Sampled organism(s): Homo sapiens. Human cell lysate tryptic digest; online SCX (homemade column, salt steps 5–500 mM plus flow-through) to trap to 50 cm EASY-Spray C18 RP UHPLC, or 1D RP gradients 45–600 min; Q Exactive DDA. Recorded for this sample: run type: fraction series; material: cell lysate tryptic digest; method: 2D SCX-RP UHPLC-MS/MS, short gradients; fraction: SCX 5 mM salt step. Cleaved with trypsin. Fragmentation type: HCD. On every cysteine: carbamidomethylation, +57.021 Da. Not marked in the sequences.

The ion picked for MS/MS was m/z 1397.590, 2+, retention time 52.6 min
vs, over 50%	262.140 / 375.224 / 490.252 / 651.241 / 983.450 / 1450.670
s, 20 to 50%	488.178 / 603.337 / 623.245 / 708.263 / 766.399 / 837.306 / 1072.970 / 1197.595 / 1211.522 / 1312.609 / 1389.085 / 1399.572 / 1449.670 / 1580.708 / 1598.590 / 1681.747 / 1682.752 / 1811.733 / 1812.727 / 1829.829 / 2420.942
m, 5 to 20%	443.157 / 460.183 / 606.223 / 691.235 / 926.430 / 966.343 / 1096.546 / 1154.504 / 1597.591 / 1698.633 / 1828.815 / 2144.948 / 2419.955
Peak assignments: b(5) at 651.241 | y(8) at 983.450 | y(4) at 490.252 | y(2) at 262.140 | y(3) at 375.224 | y(12) 13C at 1450.670 | y(12) at 1449.670 | b(4) at 488.178 | parent-NH3^2+ at 1389.085 | y(11) at 1312.609 | y(14) 13C at 1682.752 | b(20) 13C at 2420.942 | b(15) 13C at 1812.727 | y(5) at 603.337 | b(6) at 708.263 | y(13) at 1580.708 | y(14) at 1681.747 | a(5) at 623.245 | b(15) at 1811.733 | y(6) at 766.399 | b(13) 13C at 1598.590 | b(7) at 837.306 | y(15) 13C at 1829.829 | a(4) at 460.183 | b(6)-NH3 at 691.235 | b(14) at 1698.633 | y(15) at 1828.815 | b(13) at 1597.591 | b(8) at 966.343 | y(7) at 926.430 | b(20) at 2419.955
Likeliest peptide: [Gln->pyro-Glu]-QFDNYGEEFTMHDTIGCYLDIDK (very high)
Formula: C123H172N28O43S2 | Calculated monoisotopic mass: 2793.1574 Da | Source protein: ATP-dependent RNA helicase DDX1 (DDX1, Q92499) | Location: 178-200 | Organism: Homo sapiens | Precursor neutral mass: 2793.165 Da | Order not fixed by the main ion series: Q1-N4, D22-K23